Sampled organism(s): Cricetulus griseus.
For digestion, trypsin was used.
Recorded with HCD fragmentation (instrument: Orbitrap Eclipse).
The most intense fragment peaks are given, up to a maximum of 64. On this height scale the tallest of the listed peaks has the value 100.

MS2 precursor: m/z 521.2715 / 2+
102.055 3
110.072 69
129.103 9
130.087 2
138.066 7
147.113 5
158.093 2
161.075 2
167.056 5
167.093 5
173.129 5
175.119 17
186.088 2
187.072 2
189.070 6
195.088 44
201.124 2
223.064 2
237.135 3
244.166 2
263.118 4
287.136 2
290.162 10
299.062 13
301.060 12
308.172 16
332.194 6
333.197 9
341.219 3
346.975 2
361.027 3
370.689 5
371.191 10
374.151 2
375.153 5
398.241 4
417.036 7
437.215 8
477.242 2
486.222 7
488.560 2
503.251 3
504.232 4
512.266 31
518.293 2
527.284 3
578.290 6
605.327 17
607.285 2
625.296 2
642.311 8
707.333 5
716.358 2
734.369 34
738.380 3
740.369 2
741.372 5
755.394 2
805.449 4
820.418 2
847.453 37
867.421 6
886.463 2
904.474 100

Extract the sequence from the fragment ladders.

Neutral precursor mass: 1040.528 Da, from m/z 521.2715 at charge 2+.

y series, reading in from the C-terminus, initial value water plus a proton (19.018):
y1 175.119: +156.101 = R
y? 518.293: +343.174 = a gap, left open
y? 605.327: +87.034 = S
y? 734.369: +129.042 = E
y? 847.453: +113.084 = L/I
y? 904.474: +57.021 = G
From the last y ion up to MH+: 137.06 = H

Reading from the N-terminal end, the b series starts at a proton (1.007):
b2 195.088: +194.081 = a gap that could be G + H
b3 308.172: +113.084 = L/I
b4 437.215: +129.043 = E
b6 625.296: +188.081 = a gap that could be G + M, or S + T
b7 738.380: +113.084 = L/I
b8 867.421: +129.041 = E
Step from the final b ion to the whole peptide (MH+ - H2O): 156.10 = R

b 625.296 plus y 518.293 differs from the neutral mass plus two protons by 101.05 = T

The matched peptide reads HGIESTLER and has a calculated mass of 1040.525 Da. Note that the steps do not separate L from I.

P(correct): 99%
Fragment assignments:
175.119 → y1
518.293 → y4
605.327 → y5
734.369 → y6
847.453 → y7
904.474 → y8
195.088 → b2
308.172 → b3
437.215 → b4
625.296 → b6
738.380 → b7
867.421 → b8
158.093 → y1-17
287.136 → y2-17
716.358 → y6-18
886.463 → y8-18
290.162 → b3-18
607.285 → b6-18
167.093 → a2
512.266 → precursor-18^2+
102.055 → imm E
110.072 → imm H